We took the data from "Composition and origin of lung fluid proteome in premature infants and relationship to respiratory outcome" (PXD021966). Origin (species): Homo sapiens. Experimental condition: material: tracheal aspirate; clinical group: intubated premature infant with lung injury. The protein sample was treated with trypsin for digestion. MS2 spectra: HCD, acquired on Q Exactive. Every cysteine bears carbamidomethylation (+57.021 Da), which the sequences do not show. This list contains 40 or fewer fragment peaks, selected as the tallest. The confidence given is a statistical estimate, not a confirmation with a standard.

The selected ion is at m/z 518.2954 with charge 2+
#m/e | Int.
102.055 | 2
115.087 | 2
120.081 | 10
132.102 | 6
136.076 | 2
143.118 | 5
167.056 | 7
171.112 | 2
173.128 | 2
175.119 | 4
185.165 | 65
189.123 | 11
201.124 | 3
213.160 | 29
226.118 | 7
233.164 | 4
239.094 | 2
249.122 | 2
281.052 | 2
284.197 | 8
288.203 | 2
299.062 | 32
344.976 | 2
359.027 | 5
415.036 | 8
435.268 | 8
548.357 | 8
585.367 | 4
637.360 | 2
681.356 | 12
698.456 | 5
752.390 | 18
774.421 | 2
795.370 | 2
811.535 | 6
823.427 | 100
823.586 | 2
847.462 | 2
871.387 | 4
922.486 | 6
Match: VLANQYKSI (30%) or anything else (70%)
Explained peaks: y1 (132.102), Imm-Y (136.076), a2 (185.165), y2-H2O (201.124), b2 (213.160), b3 (284.197), y6 (752.390), y7 (823.427)